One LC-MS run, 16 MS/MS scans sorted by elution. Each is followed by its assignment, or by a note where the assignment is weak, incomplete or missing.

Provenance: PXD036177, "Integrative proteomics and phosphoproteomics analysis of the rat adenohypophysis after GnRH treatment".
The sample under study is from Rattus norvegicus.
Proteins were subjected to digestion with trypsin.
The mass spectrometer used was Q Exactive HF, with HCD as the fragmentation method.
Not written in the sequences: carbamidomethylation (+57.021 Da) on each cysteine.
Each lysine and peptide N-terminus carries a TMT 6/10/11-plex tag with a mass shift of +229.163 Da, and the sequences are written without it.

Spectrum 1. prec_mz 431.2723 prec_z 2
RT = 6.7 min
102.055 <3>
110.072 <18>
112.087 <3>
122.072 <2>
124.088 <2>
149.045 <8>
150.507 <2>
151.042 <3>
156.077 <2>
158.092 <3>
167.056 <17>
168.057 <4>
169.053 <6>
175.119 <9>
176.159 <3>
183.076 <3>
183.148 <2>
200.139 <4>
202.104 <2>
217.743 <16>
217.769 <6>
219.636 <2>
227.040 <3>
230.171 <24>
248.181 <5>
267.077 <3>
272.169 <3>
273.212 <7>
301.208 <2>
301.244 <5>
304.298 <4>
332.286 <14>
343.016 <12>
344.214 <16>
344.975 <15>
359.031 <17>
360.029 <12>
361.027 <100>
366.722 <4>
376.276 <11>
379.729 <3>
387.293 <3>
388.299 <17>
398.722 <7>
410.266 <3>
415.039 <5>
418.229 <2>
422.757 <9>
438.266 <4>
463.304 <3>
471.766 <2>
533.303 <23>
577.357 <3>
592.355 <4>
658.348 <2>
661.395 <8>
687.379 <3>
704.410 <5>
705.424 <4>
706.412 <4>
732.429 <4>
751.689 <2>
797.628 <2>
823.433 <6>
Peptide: not identified

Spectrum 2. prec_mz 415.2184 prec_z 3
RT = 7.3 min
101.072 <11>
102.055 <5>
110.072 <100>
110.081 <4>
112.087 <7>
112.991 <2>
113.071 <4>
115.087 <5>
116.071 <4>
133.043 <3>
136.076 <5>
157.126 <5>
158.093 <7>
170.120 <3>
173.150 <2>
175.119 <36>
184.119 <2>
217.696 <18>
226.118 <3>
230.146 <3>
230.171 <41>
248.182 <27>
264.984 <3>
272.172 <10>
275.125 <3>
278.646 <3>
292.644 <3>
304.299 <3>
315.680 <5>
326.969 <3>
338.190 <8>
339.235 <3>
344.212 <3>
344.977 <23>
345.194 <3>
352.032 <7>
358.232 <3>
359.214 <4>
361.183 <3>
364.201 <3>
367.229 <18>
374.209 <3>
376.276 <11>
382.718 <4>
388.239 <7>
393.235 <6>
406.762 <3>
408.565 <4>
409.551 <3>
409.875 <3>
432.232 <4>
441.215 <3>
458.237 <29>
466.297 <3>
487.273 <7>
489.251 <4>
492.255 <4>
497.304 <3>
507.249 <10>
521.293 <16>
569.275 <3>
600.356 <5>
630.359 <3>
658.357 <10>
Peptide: YQHQPGER (medium, 80%)
Fragment assignments: 175.12 is y1 | 361.18 is y3 | 458.24 is y4 | 393.24 is b1 | 521.29 is b2 | 658.36 is b3 | 158.09 is y1-NH3 | 441.22 is y4-NH3 | 569.28 is y5-NH3 | 630.36 is a3 | 226.12 is QP internal | 101.07 is immonium Q | 102.06 is immonium E | 110.07 is immonium H | 112.09 is immonium R-NH3 | 136.08 is immonium Y | 230.17 is cleaved tag

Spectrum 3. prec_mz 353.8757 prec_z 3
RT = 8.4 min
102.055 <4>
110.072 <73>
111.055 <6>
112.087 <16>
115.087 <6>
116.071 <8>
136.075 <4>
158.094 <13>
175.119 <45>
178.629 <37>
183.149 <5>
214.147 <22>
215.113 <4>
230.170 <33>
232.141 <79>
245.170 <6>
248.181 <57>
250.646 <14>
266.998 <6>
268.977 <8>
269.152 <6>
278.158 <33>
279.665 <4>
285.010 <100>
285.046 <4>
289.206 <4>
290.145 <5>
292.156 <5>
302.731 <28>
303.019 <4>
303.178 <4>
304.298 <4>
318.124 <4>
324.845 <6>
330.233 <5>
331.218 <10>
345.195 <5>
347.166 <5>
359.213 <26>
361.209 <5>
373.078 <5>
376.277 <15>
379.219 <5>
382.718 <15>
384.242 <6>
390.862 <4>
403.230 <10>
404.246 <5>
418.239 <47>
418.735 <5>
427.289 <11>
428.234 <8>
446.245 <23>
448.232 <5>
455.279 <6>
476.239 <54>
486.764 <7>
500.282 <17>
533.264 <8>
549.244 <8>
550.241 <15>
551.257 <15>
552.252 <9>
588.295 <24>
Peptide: unidentified

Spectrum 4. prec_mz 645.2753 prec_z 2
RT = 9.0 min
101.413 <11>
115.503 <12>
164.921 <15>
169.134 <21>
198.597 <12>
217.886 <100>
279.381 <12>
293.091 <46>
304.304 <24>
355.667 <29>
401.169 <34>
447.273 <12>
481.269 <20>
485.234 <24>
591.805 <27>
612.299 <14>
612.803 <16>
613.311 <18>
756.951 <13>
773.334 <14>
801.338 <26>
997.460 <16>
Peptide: no confident match

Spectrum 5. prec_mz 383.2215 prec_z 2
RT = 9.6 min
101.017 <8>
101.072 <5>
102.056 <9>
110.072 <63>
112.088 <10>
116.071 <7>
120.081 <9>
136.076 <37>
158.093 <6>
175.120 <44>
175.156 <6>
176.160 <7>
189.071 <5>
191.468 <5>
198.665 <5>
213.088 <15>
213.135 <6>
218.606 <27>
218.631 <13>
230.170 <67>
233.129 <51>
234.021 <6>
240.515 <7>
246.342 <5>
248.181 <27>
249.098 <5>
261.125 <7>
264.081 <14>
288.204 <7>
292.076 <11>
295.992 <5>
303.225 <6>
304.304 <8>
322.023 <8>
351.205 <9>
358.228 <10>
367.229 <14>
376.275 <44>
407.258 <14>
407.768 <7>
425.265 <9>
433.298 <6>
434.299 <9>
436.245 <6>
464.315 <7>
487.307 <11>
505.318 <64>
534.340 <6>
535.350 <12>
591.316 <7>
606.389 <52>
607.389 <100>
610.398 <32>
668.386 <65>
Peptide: no reliable match

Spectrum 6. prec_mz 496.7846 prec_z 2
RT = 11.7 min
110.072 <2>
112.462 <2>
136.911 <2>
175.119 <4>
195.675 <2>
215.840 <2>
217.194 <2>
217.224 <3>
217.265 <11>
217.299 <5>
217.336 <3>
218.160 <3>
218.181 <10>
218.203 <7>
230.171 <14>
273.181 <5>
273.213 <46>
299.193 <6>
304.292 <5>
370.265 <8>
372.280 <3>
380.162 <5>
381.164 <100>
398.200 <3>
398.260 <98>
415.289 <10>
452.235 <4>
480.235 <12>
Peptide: unassigned

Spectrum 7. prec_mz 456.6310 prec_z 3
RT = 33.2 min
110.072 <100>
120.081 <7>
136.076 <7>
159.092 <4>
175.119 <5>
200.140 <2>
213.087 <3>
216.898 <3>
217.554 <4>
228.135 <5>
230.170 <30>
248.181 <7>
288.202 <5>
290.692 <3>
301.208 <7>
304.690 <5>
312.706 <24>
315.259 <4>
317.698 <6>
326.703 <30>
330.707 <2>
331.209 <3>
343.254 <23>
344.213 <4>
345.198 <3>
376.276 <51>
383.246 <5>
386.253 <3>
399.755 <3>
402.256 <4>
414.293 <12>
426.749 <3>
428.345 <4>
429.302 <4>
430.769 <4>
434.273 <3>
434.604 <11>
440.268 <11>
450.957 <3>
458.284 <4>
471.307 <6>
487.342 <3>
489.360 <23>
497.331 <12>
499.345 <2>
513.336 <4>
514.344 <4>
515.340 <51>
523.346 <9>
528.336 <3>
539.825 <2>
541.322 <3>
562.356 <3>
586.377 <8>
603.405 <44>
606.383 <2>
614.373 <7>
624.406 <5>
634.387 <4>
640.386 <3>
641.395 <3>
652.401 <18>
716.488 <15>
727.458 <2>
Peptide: no confident match

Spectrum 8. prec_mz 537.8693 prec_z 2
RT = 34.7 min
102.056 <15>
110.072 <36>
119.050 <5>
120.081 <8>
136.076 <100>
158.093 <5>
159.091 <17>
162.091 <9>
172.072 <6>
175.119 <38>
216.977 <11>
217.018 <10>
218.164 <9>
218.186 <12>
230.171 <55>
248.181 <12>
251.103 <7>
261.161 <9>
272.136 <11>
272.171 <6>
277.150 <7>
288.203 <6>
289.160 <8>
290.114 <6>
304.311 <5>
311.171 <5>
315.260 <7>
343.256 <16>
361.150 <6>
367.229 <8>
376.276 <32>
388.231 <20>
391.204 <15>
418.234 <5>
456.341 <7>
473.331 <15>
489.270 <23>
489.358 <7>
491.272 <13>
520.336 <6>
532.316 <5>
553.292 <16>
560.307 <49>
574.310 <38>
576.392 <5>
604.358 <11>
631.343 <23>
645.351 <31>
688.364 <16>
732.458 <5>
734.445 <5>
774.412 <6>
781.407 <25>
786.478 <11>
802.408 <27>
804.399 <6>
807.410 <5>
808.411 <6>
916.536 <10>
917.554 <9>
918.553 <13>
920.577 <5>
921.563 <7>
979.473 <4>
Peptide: no reliable match

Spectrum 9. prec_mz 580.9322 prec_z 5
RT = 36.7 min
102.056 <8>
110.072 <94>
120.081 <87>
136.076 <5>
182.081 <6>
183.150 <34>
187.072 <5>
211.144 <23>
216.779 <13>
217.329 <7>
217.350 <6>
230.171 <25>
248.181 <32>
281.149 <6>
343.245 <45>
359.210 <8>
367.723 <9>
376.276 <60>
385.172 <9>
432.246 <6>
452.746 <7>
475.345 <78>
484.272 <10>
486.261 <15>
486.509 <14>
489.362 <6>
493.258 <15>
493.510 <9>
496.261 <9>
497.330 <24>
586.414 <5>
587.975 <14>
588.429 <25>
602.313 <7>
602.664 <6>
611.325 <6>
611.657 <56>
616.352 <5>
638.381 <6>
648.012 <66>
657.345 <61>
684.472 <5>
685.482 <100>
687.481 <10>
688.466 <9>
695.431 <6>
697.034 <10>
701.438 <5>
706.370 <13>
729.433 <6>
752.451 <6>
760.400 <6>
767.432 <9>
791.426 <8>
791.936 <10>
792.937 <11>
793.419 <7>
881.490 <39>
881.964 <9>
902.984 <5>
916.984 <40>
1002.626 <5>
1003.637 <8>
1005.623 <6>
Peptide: no confident match

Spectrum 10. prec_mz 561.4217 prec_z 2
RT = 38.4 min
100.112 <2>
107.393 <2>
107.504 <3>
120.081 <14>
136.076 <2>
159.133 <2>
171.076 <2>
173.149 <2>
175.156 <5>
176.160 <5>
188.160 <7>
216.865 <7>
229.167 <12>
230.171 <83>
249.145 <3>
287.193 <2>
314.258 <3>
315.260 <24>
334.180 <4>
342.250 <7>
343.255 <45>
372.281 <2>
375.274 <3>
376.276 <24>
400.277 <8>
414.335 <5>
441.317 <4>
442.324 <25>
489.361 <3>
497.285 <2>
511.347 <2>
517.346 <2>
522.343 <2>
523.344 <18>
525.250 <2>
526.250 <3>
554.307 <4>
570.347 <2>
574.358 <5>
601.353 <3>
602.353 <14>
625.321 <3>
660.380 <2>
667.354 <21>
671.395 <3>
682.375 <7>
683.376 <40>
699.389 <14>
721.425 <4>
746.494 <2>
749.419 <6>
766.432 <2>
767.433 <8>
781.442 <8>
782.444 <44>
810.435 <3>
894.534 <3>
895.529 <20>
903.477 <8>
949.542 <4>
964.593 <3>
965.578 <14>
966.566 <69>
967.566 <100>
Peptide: unknown

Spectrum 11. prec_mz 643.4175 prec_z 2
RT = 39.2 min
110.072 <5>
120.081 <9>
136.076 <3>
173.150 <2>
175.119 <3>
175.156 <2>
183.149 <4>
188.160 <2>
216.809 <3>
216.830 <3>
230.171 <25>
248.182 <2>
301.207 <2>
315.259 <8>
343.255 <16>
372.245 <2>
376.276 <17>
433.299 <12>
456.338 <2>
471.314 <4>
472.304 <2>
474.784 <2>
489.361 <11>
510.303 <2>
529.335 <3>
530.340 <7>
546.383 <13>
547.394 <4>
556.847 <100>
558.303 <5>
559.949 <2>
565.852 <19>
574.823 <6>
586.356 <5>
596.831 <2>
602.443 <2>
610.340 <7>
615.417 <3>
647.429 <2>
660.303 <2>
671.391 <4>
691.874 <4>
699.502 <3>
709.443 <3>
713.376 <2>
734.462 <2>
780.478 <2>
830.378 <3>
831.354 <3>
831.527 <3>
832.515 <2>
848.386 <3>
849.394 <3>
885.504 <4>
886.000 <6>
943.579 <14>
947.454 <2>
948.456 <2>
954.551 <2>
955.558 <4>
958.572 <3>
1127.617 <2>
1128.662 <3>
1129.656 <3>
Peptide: LPNSVLGK (very low, 35%)
Fragment assignments: 376.28 is y1 | 433.30 is y2 | 546.38 is y3 | 943.58 is y7 | 343.26 is b1 | 315.26 is a1 | 230.17 is cleaved tag
Likely also present: GEEDTSVFPSTGIK (3+), giving 489.36 is y2 | 647.43 is y4 | 660.30 is b4 | 734.46 is y5 | 848.39 is b6 | 947.45 is b7

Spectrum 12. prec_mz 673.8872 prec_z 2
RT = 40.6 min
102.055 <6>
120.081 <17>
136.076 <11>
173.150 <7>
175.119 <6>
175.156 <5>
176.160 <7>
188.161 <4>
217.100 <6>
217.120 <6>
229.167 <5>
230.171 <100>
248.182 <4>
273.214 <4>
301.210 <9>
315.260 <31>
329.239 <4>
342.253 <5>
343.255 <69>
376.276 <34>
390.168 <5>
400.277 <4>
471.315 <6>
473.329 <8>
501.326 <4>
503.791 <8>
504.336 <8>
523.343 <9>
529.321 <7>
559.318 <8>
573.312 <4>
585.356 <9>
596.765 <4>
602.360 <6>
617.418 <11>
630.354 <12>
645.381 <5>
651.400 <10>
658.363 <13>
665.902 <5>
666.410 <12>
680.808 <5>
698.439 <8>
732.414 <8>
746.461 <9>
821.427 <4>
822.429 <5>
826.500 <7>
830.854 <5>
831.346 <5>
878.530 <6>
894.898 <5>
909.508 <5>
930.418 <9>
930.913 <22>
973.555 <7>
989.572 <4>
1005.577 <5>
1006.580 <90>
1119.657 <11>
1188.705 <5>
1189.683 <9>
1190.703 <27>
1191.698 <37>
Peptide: unidentified

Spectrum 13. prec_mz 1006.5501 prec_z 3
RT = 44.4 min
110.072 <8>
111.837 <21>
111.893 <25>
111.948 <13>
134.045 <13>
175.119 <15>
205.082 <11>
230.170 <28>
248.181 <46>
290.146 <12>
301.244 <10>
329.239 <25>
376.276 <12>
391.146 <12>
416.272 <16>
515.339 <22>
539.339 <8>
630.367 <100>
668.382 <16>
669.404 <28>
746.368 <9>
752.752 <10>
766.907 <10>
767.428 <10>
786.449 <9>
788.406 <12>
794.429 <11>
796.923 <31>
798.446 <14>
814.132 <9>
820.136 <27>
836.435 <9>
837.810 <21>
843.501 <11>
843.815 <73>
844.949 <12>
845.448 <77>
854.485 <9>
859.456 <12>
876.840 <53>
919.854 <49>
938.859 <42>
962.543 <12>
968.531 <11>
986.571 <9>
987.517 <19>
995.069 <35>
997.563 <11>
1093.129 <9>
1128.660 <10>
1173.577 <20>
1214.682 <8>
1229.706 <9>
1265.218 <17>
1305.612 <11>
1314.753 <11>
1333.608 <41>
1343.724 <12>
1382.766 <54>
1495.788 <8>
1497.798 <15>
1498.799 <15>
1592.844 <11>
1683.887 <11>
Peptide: no reliable match

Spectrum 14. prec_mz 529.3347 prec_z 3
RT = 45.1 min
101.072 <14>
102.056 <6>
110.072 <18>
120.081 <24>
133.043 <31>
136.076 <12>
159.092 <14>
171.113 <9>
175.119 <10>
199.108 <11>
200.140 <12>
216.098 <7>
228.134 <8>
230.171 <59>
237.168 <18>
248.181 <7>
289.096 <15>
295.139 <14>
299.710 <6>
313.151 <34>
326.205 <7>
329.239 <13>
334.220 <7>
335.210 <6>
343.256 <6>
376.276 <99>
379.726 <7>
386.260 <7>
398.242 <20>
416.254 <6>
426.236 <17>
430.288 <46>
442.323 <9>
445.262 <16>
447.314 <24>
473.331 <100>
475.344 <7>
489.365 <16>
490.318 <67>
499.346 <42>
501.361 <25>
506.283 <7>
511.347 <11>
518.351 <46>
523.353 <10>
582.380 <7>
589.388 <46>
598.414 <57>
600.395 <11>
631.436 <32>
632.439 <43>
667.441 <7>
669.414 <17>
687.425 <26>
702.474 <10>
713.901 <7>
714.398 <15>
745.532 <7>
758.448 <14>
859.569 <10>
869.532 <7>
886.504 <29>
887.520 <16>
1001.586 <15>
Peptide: no reliable match

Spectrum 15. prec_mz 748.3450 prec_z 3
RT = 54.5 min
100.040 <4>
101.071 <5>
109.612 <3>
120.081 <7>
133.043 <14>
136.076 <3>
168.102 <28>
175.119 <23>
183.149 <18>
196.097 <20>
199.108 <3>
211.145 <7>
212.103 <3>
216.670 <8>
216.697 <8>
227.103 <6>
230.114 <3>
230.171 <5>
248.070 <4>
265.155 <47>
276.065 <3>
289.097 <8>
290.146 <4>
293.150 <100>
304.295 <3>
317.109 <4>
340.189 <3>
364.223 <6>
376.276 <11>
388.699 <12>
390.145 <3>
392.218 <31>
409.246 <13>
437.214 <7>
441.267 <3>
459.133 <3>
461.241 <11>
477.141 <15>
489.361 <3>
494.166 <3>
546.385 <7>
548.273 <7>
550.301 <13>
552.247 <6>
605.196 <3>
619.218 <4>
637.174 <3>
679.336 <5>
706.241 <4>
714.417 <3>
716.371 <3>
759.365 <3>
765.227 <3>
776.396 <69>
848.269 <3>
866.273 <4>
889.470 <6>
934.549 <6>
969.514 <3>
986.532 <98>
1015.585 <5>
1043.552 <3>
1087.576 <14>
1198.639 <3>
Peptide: unassigned

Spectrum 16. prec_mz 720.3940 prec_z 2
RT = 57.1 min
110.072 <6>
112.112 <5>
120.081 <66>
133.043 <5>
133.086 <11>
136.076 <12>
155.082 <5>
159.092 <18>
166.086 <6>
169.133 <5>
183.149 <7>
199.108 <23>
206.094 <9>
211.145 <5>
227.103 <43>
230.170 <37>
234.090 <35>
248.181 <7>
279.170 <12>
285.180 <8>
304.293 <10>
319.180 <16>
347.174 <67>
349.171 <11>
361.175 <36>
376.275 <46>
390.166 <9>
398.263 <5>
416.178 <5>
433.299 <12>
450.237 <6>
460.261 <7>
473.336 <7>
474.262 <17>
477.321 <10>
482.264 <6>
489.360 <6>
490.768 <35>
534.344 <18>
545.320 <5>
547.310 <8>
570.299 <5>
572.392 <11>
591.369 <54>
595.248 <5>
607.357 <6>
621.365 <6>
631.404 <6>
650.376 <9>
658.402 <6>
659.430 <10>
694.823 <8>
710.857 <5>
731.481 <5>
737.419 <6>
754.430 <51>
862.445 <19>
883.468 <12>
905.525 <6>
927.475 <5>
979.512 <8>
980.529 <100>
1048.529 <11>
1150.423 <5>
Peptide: none found